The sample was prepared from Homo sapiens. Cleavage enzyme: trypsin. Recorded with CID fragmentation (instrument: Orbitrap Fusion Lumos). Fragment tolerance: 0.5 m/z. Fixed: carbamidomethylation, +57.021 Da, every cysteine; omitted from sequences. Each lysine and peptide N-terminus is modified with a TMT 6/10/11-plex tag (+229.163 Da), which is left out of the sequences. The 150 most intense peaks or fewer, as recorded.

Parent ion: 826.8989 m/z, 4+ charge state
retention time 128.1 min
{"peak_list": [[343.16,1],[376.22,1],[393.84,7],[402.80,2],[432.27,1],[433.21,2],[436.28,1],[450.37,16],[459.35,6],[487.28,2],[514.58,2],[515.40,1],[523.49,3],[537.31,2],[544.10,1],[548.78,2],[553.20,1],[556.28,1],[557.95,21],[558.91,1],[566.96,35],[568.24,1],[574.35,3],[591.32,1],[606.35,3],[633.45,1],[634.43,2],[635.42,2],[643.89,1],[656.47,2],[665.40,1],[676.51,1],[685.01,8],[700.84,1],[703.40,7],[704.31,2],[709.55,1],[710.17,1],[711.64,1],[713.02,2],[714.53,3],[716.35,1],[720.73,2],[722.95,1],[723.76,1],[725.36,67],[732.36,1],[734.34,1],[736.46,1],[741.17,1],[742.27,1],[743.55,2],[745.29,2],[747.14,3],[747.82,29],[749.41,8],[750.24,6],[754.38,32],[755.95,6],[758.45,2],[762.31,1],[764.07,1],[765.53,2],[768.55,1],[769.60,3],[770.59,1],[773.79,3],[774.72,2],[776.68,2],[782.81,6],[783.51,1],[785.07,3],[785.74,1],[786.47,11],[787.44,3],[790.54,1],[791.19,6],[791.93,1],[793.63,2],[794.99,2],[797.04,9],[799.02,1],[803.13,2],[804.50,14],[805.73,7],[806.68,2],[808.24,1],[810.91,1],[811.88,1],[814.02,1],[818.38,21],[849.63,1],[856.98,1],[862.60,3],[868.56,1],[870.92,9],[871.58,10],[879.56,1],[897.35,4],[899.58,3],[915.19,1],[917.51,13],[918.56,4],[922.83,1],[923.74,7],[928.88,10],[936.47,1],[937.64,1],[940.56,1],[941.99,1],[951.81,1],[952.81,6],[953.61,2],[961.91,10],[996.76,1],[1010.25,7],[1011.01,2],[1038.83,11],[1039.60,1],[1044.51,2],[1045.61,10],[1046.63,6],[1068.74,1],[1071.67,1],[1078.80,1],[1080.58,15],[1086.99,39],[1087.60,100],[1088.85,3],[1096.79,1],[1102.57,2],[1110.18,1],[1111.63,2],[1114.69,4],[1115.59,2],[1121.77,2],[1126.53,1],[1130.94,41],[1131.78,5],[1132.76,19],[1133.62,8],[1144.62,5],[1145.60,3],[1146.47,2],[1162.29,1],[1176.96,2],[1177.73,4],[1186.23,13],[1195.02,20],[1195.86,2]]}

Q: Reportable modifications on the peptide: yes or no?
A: None.

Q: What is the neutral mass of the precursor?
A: 3303.566 Da, from (m/z − 1.00728) × 4.

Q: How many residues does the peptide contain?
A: 27 residues.

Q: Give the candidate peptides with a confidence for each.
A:
1. GEASETLQSPGYDPSRPESFFQQSFQR (confidence 0.99)

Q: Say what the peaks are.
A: {"450.37": "y3", "1087.60": "y8", "870.92": "y14++", "928.88": "y15++", "1038.83": "y17++", "1086.99": "y18++", "725.36": "y18+++", "1130.94": "y19++", "754.38": "y19+++", "1195.02": "y20++", "797.04": "y20+++", "574.35": "b4", "703.40": "b5", "804.50": "b6", "917.51": "b7", "1045.61": "b8", "1132.76": "b9", "566.96": "b9++", "786.47": "b6-H2O", "899.58": "b7-H2O", "704.31": "b5 13C", "787.44": "b6-H2O 13C", "918.56": "b7 13C", "1046.63": "b8 13C", "1133.62": "b9 13C"}

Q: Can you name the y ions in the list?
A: y3, y8, y14, y15, y17, y18, y19 and y20.

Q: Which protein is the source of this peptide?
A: Membrane-associated tyrosine- and threonine-specific cdc2-inhibitory kinase (PKMYT1, Q99640), residues 86 to 112.

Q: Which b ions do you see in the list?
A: b4, b5, b6, b7, b8 and b9.